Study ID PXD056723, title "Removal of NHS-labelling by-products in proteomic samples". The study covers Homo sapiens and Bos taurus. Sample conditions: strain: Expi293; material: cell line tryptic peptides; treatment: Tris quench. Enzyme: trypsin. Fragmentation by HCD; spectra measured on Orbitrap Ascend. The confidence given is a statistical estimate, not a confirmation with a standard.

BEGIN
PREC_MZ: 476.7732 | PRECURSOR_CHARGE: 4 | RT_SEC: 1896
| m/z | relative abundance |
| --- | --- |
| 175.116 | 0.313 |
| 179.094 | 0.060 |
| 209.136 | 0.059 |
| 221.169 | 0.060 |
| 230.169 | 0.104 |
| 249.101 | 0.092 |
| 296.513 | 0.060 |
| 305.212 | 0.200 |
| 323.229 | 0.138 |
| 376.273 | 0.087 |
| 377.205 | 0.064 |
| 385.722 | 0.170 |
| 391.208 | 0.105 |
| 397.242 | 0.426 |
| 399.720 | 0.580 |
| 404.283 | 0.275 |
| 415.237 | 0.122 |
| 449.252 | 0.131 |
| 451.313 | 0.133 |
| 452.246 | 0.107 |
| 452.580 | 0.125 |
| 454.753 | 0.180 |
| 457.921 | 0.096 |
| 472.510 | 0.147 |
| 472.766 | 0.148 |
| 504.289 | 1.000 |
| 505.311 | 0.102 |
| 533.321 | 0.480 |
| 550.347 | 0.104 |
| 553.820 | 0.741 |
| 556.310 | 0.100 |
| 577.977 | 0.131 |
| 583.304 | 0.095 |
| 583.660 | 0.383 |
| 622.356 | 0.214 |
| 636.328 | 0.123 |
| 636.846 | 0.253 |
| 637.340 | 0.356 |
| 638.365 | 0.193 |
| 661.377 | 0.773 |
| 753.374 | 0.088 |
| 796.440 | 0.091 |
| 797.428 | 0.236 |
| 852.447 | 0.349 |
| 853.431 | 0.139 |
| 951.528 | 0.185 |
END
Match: (+304.21)-VEQHVVDGK(+304.21)ER
Conf.: 99%
Modifications: a TMTpro tag on the N-terminus and a TMTpro tag on K9 | Chemical formula: C70[13C]14H140N20[15N]4O25 | Theoretical neutral mass: 1903.0773 Da | Intensity explained: 58% | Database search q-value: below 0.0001 | Measured neutral mass: 1903.064 Da | Order taken from the database: G8-E10
Explained peaks:
175.116  y1
397.242  y4^2
454.753  y5^2
504.289  y6^2
553.820  y7^2
622.356  y8^2
415.237  y8^3
457.921  y9^3
404.283  b1
533.321  b2
661.377  b3
399.720  b4^2
449.252  b5^2
556.310  b7^2
391.208  b4-NH3^2
472.510  parent-NH3^4
305.212  cleaved tag